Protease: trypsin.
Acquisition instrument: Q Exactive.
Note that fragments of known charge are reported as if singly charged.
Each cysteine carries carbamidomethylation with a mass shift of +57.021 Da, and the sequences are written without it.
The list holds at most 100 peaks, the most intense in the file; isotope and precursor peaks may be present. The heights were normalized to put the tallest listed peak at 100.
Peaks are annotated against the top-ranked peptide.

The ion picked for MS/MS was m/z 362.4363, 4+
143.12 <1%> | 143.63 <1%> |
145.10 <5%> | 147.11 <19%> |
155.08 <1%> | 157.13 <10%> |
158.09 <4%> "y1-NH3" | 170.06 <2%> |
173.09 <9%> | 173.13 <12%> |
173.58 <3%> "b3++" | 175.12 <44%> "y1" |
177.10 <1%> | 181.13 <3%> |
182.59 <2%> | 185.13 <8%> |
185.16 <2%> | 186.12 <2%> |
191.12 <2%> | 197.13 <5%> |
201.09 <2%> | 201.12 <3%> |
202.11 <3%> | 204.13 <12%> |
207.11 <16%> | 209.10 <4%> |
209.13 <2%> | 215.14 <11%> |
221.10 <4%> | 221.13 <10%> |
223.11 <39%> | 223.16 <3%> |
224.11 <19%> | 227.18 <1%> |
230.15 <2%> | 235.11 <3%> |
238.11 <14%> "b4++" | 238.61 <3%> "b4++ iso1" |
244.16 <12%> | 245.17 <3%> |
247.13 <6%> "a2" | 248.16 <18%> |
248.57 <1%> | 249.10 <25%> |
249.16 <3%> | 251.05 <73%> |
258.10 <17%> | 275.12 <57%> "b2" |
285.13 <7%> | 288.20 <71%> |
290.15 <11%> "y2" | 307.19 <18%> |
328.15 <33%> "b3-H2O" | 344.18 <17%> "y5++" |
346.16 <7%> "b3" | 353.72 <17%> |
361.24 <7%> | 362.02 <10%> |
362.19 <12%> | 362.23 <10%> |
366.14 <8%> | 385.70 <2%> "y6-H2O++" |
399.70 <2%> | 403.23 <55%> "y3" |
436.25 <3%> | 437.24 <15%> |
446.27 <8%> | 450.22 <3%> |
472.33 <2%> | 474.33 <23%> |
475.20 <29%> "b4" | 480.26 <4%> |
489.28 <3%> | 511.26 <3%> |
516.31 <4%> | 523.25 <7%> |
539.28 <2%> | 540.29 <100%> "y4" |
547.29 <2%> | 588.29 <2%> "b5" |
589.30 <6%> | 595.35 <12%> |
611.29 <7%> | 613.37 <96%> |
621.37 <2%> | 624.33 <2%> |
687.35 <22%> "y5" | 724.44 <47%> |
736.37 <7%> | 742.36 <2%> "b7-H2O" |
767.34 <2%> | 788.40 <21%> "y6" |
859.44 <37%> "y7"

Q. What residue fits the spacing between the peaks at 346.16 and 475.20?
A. The step is 129.04; glutamate (E) has residue mass 129.04 and matches it.

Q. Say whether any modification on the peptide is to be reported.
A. None to report.

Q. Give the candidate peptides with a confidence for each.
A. HHAEIATFHLDR
Assignment confidence: very high
Other contenders: n/a